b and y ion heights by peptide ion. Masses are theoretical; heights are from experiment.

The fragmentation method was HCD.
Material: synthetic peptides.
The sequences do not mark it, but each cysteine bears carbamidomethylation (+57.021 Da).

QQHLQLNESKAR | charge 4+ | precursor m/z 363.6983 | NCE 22
175.119=78 <y(1)>
187.629=19 <y(3)++>
231.145=743 <y(4)++>
246.156=374 <y(2)>
254.137=32 <b(4)++>
273.156=33 <y(7)+++>
318.167=30 <b(5)++>
352.688=845 <y(6)++>
353.537=156 <y(9)+++>
374.251=178 <y(3)>
399.223=346 <y(10)+++>
409.230=1000 <y(7)++>
426.558=17 <b(11)+++>
431.730=25 <b(7)++>
441.909=70 <y(11)+++>
461.283=299 <y(4)>
473.259=620 <y(8)++>
496.251=30 <b(8)++>
507.267=267 <b(4)>
529.801=209 <y(9)++>
590.326=192 <y(5)>
598.331=58 <y(10)++>
635.326=20 <b(5)>
704.369=126 <y(6)>
748.410=17 <b(6)>
817.453=39 <y(7)>
862.453=14 <b(7)>

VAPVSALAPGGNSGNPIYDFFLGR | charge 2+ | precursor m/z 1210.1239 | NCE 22
175.119=35 <y(1)>
232.140=106 <y(2)>
345.224=70 <y(3)>
367.234=45 <b(4)>
492.293=39 <y(4)>
525.303=85 <b(6)>
638.387=262 <b(7)>
709.424=1000 <b(8)>
754.388=62 <y(6)>
855.915=100 <y(16)++>
863.499=33 <b(10)>
891.434=44 <y(17)++>
917.452=42 <y(7)>
1027.010=36 <y(20)++>
1125.071=338 <y(22)++>
1127.588=154 <y(9)>
1292.659=53 <b(15)>
1298.653=32 <y(11)>
1385.685=35 <y(12)>
1710.823=634 <y(16)>
1781.861=121 <y(17)>

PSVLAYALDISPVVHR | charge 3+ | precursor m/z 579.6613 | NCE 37
175.119=279 <y(1)>
185.092=189 <b(2)>
284.160=285 <b(3)>
304.187=330 <y(5)++>
312.178=134 <y(2)>
347.703=99 <y(6)++>
397.245=184 <b(4)>
411.246=244 <y(3)>
468.282=225 <b(5)>
510.315=198 <y(4)>
607.367=1000 <y(5)>
631.345=213 <b(6)>
694.399=689 <y(6)>
702.382=161 <b(7)>
807.484=236 <y(7)>
815.466=31 <b(8)>
922.510=331 <y(8)>
930.493=176 <b(9)>
1035.595=107 <y(9)>
1106.632=63 <y(10)>

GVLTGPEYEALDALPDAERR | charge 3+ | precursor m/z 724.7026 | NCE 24
157.097=111 <b(2)>
166.114=11 <y(2)++>
175.119=11 <y(1)>
266.154=7 <y(4)++>
270.181=167 <b(3)>
331.220=13 <y(2)>
371.229=137 <b(4)>
372.193=12 <y(6)++>
428.250=55 <b(5)>
428.735=3 <y(7)++>
464.254=27 <y(8)++>
521.767=7 <y(9)++>
531.300=29 <y(4)>
578.309=12 <y(10)++>
613.828=46 <y(11)++>
646.327=4 <y(5)>
678.349=87 <y(12)++>
743.379=12 <y(6)>
759.881=97 <y(13)++>
824.402=34 <y(14)++>
872.929=629 <y(15)++>
901.439=1000 <y(16)++>
927.501=49 <y(8)>
951.963=827 <y(17)++>
999.494=19 <b(19)++>
1008.505=249 <y(18)++>

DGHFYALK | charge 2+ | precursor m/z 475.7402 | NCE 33
147.113=1000 <y(1)>
260.197=228 <y(2)>
310.115=440 <b(3)>
331.234=160 <y(3)>
389.716=423 <y(6)++>
418.227=157 <y(7)++>
457.183=241 <b(4)>
494.297=158 <y(4)>
620.246=267 <b(5)>
641.366=305 <y(5)>
691.283=558 <b(6)>
804.367=134 <b(7)>

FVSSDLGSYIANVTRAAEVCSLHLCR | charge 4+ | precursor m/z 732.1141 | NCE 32
175.119=159 <y(1)>
247.144=1000 <b(2)>
293.150=78 <y(4)++>
334.176=175 <b(3)>
335.150=51 <y(2)>
349.692=26 <y(5)++>
393.208=93 <y(6)++>
421.208=68 <b(4)>
448.234=128 <y(3)>
473.223=91 <y(7)++>
522.758=94 <y(8)++>
536.235=114 <b(5)>
585.293=231 <y(4)>
587.279=72 <y(9)++>
619.645=91 <y(16)+++>
649.319=74 <b(6)>
657.340=155 <y(17)+++>
711.695=136 <y(18)+++>
736.366=73 <y(12)++>
740.705=141 <y(19)+++>
759.712=531 <y(20)+++>
785.409=157 <y(6)>
786.890=186 <y(13)++>
797.407=255 <y(21)+++>
805.912=44 <b(15)++>
835.749=130 <y(22)+++>
836.424=255 <y(14)++>
864.436=67 <b(24)+++>
864.760=125 <y(23)+++>
893.446=266 <y(15)++>
928.965=685 <y(16)++>
945.439=177 <y(7)>
985.507=507 <y(17)++>
1044.508=88 <y(8)>
1067.038=312 <y(18)++>
1110.554=272 <y(19)++>
1139.065=654 <y(20)++>
1140.557=309 <b(11)>
1173.550=70 <y(9)>
1195.607=87 <y(21)++>

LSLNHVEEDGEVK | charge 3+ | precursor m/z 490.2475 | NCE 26
147.113=31 <y(1)>
201.123=93 <b(2)>
246.181=67 <y(2)>
283.158=6 <b(5)++>
332.692=6 <b(6)++>
338.661=1 <y(6)++>
397.214=7 <b(7)++>
432.245=35 <y(4)>
452.717=4 <y(8)++>
461.735=4 <b(8)++>
519.249=3 <b(9)++>
521.246=72 <y(9)++>
547.272=19 <y(5)>
547.759=2 <b(10)++>
565.309=15 <b(5)>
578.267=109 <y(10)++>
612.281=4 <b(11)++>
634.810=379 <y(11)++>
664.378=4 <b(6)>
676.315=34 <y(6)>
678.326=1000 <y(12)++>
793.420=4 <b(7)>
805.357=70 <y(7)>
904.426=41 <y(8)>
922.463=4 <b(8)>
1041.485=15 <y(9)>
1094.511=3 <b(10)>
1155.528=4 <y(10)>
1223.554=4 <b(11)>

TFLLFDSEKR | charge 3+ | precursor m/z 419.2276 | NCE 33
175.119=237 <y(1)>
249.123=221 <b(2)>
303.214=183 <y(2)>
317.661=74 <y(5)++>
391.196=373 <y(6)++>
432.257=66 <y(3)>
447.738=219 <y(7)++>
504.280=110 <y(8)++>
519.289=350 <y(4)>
634.315=480 <y(5)>
781.384=1000 <y(6)>
894.468=232 <y(7)>

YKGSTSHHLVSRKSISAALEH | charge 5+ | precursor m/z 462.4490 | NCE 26
156.077=866 <y(1)>
199.605=76 <y(3)++>
235.124=192 <y(4)++>
270.642=85 <y(5)++>
285.119=344 <y(2)>
292.166=255 <b(2)>
314.158=61 <y(6)++>
381.182=70 <b(7)++>
398.203=781 <y(3)>
449.712=78 <b(8)++>
469.241=1000 <y(4)>
470.940=84 <y(13)+++>
478.264=26 <y(9)++>
506.254=121 <b(9)++>
516.627=302 <y(14)+++>
523.615=62 <b(14)+++>
540.278=348 <y(5)>
555.788=30 <b(10)++>
561.309=252 <b(15)+++>
562.313=156 <y(15)+++>
590.320=171 <b(16)+++>
591.324=130 <y(16)+++>
599.831=82 <y(11)++>
613.999=323 <b(17)+++>
625.006=237 <y(17)+++>
627.310=171 <y(6)>
637.678=239 <b(18)+++>
649.365=76 <y(12)++>
673.024=74 <y(19)+++>
675.373=56 <b(19)+++>
705.907=76 <y(13)++>
761.358=57 <b(7)>
774.436=31 <y(14)++>

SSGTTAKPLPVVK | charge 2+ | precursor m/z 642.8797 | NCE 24
147.113=571 <y(1)>
175.071=31 <b(2)>
246.181=545 <y(2)>
333.140=119 <b(4)>
345.250=25 <y(3)>
434.188=81 <b(5)>
442.302=423 <y(4)>
470.759=304 <b(10)++>
476.813=166 <y(9)++>
505.225=229 <b(6)>
520.293=176 <b(11)++>
527.337=194 <y(10)++>
555.848=479 <y(11)++>
569.827=112 <b(12)++>
599.364=175 <y(12)++>
633.320=350 <b(7)>
652.439=1000 <y(6)>
780.534=333 <y(7)>
843.457=307 <b(9)>
851.571=277 <y(8)>
952.619=258 <y(9)>
1039.578=599 <b(11)>
1110.688=47 <y(11)>
1138.647=564 <b(12)>